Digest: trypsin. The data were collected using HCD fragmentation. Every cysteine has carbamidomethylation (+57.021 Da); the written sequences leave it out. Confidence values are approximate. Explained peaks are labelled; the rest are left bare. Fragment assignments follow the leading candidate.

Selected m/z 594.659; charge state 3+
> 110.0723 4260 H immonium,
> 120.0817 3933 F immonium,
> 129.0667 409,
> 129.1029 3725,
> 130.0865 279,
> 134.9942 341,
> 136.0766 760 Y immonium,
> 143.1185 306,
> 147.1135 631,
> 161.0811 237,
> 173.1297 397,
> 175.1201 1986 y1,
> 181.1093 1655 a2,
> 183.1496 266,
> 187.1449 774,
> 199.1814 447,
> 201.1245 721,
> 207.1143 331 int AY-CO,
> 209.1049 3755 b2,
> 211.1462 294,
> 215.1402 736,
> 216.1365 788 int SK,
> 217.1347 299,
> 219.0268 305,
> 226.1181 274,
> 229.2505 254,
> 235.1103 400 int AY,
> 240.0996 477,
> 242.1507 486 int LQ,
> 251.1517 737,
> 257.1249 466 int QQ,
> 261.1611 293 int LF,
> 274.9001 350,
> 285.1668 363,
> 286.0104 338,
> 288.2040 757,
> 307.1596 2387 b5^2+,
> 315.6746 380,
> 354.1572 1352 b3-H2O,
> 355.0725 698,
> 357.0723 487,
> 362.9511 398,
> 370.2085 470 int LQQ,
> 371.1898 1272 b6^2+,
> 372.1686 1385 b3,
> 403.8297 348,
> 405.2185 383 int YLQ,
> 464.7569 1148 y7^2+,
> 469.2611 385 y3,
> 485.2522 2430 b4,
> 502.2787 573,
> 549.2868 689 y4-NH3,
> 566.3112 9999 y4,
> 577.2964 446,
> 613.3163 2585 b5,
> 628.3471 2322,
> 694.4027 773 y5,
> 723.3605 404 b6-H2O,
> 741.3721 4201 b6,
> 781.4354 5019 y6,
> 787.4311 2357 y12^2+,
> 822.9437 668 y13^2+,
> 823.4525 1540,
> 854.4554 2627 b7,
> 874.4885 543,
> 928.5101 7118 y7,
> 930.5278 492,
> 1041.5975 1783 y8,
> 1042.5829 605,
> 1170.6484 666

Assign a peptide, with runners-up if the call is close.
HAYLQQLFSKPFFR
Confidence: 99%

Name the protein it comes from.
Chondroitin sulfate synthase 3 (CHSY3, Q70JA7), residues 560 to 573.

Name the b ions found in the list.
b2, b3, b4, b5, b6 and b7.

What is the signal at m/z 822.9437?
The peak at m/z 822.9437 is y13^2+: the last 13 residues (AYLQQLFSKPFFR), charge 2+.